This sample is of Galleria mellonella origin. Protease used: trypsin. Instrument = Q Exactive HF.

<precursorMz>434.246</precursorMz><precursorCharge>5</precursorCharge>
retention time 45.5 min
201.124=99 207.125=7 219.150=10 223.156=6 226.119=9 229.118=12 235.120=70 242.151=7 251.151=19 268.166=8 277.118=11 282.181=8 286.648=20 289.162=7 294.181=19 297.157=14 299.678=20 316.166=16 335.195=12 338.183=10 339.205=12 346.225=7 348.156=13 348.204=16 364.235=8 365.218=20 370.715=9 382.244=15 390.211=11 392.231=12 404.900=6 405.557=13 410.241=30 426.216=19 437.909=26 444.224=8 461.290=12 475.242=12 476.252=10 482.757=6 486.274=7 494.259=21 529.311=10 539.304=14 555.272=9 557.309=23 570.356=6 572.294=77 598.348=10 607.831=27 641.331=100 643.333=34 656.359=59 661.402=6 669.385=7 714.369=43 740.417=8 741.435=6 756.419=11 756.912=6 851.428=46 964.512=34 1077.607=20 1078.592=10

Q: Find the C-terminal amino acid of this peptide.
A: Arginine, symbol R.

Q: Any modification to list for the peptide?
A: No, none.

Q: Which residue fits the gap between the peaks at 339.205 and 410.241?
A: The difference is 71.036, which corresponds to alanine (A), residue mass 71.037.

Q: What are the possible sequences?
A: LGAPAFVSLPHLLHAAPHYR
Match confidence: 99%

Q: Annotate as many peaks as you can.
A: 338.183 -> y(2); 475.242 -> y(3); 572.294 -> y(4); 286.648 -> y(4)++; 643.333 -> y(5); 714.369 -> y(6); 851.428 -> y(7); 426.216 -> y(7)++; 964.512 -> y(8); 482.757 -> y(8)++; 1077.607 -> y(9); 539.304 -> y(9)++; 607.831 -> y(10)++; 405.557 -> y(10)+++; 656.359 -> y(11)++; 437.909 -> y(11)+++; 756.419 -> y(13)++; 242.151 -> b(3); 339.205 -> b(4); 410.241 -> b(5); 557.309 -> b(6); 555.272 -> y(4)-NH3; 392.231 -> b(5)-H2O; 382.244 -> a(5); 529.311 -> a(6); 201.124 -> int(SL); 207.125 -> int(PH-CO); 223.156 -> int(HL-CO); 226.119 -> int(GAP); 235.120 -> int(PH); 251.151 -> int(HL); 297.157 -> int(GAPA); 316.166 -> int(PAF); 348.204 -> int(LPH); 364.235 -> int(HLL); 461.290 -> int(LPHL); 598.348 -> int(PHLLH); 669.385 -> int(PHLLHA)

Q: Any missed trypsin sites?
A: Zero missed sites.

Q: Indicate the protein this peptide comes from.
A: Protein croquemort-like isoform X1 (LOC113513798, A0ABM3MUI7), residues 343 to 362.